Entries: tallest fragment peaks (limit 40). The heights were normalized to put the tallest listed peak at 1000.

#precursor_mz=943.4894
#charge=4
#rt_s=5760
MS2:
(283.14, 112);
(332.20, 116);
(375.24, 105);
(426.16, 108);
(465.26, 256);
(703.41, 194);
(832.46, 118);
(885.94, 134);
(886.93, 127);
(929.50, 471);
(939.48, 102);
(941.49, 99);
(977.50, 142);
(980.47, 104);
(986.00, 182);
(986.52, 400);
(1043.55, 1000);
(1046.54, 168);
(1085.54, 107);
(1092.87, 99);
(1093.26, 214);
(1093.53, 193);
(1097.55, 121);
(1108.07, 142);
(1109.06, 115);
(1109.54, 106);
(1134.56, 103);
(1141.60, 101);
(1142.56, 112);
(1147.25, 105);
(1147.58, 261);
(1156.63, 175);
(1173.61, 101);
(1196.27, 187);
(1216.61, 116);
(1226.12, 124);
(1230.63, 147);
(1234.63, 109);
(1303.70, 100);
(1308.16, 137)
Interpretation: LAFYDLQEADLDKEFRLPTTTFIGGPENTLSLR
Probability correct: 90%
Modified residues: none; Precursor mass error: +2.2 ppm; Matched intensity: 59%; Backbone bonds with an ion: 11 of 32; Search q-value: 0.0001; Source protein: 2-oxoglutarate dehydrogenase-like, mitochondrial (Ogdhl, B2RXT3); Position in protein: 159-191; Taxon: Mus musculus; Order not shown by the fragments: L1-A2, Y4-E8, A9-T21, N28-L30, S31-R33
Annotated peaks:
- 375.24: y3 +SLR
- 703.41: y6 +NTL
- 832.46: y7 +E
- 929.50: y8 +P
- 465.26: y8^2
- 986.52: y9 +G
- 1043.55: y10 +G
- 1156.63: y11 +I
- 1303.70: y12 +F
- 1147.25: y30^3
- 1196.27: y31^3 +F
- 332.20: b3 +LAF
- 980.47: b8
- 1234.63: b21^2
- 1308.16: b22^2 +F
- 1226.12: b21-NH3^2
- 426.16: internal FYD
- 1147.58: y30^3 isotope

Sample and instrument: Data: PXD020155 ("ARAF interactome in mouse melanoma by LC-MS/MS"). The sample was taken from Mus musculus. Recorded for this sample: strain: NRAS-mutated mouse melanoma cells; material: cultured melanoma cells; medium: HAM F-12 with 10% fetal bovine serum; extract: anti-ARAF immunoprecipitation, on-bead tryptic digest. Proteins were proteolysed with trypsin. These are HCD spectra acquired on Q Exactive HF-X.